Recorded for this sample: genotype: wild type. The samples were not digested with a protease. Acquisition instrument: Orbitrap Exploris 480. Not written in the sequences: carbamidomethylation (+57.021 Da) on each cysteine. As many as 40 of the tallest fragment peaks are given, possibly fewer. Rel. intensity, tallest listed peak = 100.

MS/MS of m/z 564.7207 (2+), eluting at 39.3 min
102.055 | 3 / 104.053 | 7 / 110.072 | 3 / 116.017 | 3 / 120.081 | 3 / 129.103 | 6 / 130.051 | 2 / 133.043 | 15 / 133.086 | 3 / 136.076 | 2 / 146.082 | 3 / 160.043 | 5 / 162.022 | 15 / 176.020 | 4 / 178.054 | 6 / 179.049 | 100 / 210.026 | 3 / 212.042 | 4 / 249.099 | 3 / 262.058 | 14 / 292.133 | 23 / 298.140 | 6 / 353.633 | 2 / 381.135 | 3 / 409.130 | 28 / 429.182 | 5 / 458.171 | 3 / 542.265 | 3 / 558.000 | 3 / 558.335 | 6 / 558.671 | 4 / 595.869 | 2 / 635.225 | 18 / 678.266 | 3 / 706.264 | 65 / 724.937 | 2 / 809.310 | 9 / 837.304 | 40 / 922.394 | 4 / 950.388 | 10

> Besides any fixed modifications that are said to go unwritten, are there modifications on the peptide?
Yes, report cyclisation to pyroglutamate on the N-terminus.

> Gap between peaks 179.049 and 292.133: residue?
The gap equals 113.084 and corresponds to leucine or isoleucine (L/I), which has a residue mass of 113.084.

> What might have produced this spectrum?
(pyro)-QHCPEAMIC - 0.99

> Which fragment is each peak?
* 179.049 = y1+
* 292.133 = y2+
* 249.099 = b2+
* 409.130 = b3+
* 635.225 = b5+
* 706.264 = b6+
* 353.633 = b6++
* 837.304 = b7+
* 950.388 = b8+
* 381.135 = a3+
* 678.266 = a6+
* 809.310 = a7+
* 922.394 = a8+
* 298.140 = PEA internal
* 429.182 = PEAM internal
* 458.171 = CPEA internal
* 542.265 = PEAMI internal
* 102.055 = immonium E
* 104.053 = immonium M
* 110.072 = immonium H
* 133.043 = immonium C(cam)

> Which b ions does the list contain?
b2, b3, b5, b6, b7 and b8.

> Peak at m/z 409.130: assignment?
m/z 409.130 represents b3+, namely the first 3 residues (QHC), charge 1+.